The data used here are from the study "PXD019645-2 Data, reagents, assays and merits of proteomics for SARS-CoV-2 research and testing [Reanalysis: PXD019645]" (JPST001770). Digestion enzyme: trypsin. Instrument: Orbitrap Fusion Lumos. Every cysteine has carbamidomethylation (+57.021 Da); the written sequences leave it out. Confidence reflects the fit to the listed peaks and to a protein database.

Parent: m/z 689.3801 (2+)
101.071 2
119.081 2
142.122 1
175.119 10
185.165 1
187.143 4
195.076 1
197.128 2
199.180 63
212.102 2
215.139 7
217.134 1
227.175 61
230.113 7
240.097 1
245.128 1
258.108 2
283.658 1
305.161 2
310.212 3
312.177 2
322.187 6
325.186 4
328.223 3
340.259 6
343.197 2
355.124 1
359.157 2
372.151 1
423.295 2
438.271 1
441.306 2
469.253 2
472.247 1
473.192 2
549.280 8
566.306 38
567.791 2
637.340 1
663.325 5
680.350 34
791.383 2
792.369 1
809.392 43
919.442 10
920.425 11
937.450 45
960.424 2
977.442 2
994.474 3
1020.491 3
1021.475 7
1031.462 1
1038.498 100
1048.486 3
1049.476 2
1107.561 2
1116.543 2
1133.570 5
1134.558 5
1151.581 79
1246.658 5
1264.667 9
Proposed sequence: ILLTQENPFFR
Conf.: 0.99
Modified residues: none
Elemental formula: C65H100N16O17
Error: +0.3 ppm
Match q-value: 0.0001
Peaks accounted for: [(175.119, "y1 +R"), (322.187, "y2 +F"), (469.253, "y3 +F"), (566.306, "y4 +P"), (680.350, "y5 +N"), (809.392, "y6 +E"), (937.450, "y7 +Q"), (1038.498, "y8 +T"), (1151.581, "y9 +L"), (1264.667, "y10 +L"), (227.175, "b2 +IL"), (340.259, "b3 +L"), (441.306, "b4 +T"), (305.161, "y2-NH3"), (549.280, "y4-NH3"), (663.325, "y5-NH3"), (791.383, "y6-H2O"), (792.369, "y6-NH3"), (919.442, "y7-H2O"), (920.425, "y7-NH3"), (1020.491, "y8-H2O"), (1021.475, "y8-NH3"), (1133.570, "y9-H2O"), (1134.558, "y9-NH3"), (1246.658, "y10-H2O"), (423.295, "b4-H2O"), (199.180, "a2"), (187.143, "internal LT-CO"), (197.128, "internal LT-H2O"), (212.102, "internal NP"), (215.139, "internal LT"), (217.134, "internal PF-CO"), (230.113, "internal TQ"), (240.097, "internal QE-H2O"), (245.128, "internal PF"), (258.108, "internal QE"), (310.212, "internal LLT-H2O"), (325.186, "internal LTQ-H2O"), (328.223, "internal LLT"), (343.197, "internal LTQ"), (359.157, "internal TQE"), (372.151, "internal QEN"), (101.071, "immonium Q")]